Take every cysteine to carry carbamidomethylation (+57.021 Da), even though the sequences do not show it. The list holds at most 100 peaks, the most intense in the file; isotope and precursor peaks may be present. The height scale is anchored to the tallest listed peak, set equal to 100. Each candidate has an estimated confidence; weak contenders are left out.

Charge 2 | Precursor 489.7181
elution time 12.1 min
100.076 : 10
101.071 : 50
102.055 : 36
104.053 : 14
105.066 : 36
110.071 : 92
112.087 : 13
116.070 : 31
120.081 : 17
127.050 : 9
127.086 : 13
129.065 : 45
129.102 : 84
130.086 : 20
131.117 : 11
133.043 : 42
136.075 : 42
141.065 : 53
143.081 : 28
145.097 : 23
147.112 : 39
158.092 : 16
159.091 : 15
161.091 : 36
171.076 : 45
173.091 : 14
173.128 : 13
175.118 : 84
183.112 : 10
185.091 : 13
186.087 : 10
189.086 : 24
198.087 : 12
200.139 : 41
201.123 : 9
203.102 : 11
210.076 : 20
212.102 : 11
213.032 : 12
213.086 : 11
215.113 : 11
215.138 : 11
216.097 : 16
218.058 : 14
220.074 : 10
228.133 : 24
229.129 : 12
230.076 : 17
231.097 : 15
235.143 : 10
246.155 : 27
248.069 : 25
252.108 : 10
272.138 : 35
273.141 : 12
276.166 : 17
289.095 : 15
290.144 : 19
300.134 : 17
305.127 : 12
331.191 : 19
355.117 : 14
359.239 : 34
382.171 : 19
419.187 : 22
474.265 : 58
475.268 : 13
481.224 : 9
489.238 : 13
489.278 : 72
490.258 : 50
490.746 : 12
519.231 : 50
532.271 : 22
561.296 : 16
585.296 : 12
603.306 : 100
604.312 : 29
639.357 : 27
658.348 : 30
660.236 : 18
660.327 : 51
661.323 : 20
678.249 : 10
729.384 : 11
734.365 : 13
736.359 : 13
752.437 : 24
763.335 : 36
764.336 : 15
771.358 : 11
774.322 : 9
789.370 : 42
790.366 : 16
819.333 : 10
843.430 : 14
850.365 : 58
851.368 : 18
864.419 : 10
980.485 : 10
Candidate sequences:
- GASCEDIAR, probability 99%
PTMs: only the fixed ones
Formula: C37H63N13O16S
Precursor error: -2.0 ppm
Source protein: Dihydrolipoyl dehydrogenase (LOC116287806, A0A6P8H1U8)
Precursor neutral mass: 977.422 Da
Peptide ends: one end was not made by the enzyme
Order taken from the database: G1-A2
Labelled peaks: 101.07 a2; 102.06 imm(E); 112.09 imm(R-NH3); 129.07 b2; 133.04 imm(C(cam)); 158.09 y1-NH3; 175.12 y1; 198.09 b3-H2O; 216.10 b3; 229.13 y2-NH3; 246.16 y2; 359.24 y3; 382.17 y6^2+; 474.27 y4; 475.27 y4 iso1; 585.30 y5-H2O; 603.31 y5; 604.31 y5 iso1; 763.34 y6; 764.34 y6 iso1; 850.37 y7; 851.37 y7 iso1

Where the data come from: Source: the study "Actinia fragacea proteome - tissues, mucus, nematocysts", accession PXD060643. Species of origin: Actinia fragacea. The sample was digested using trypsin. Which instrument and fragmentation? Q Exactive HF and HCD.